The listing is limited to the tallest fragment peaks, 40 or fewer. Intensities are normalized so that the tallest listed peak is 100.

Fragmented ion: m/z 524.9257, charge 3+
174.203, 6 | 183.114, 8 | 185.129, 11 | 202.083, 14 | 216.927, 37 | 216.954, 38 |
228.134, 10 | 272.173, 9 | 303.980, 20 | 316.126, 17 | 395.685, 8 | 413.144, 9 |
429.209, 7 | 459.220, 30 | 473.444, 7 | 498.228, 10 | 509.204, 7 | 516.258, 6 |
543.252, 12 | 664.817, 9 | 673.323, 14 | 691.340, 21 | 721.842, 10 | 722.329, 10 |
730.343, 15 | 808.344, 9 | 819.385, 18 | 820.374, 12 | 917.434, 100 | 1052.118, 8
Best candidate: INSNNIPEGSERDK, 0.99
Molecular formula: C63H105N21O26
Mass error: +0.8 ppm
Share of listed intensity explained: 51%
Protein match: Sodium/potassium-transporting ATPase subunit beta (atp1b2b, Q90Z34)
Organism: Danio rerio
Neutral mass: 1571.755 Da
Ions assigned:
- internal NS, 202.083
- b(2), 228.134
- internal NSN, 316.126
- b(4), 429.209
- y(8)^2, 459.220
- b(5), 543.252
- y(12)^2, 673.323
- y(6), 691.340
- y(13)^2, 730.343
- y(7), 820.374
- y(8), 917.434

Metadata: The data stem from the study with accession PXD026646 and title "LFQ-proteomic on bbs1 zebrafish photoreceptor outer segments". Sample organism: Danio rerio. Experimental condition: material: photoreceptor outer segments (retina); genotype: bbs1 knockout; time: adult, 5 months; extract: sucrose gradient enriched outer segments. Proteins were subjected to digestion with trypsin. Acquisition: HCD on Q Exactive HF.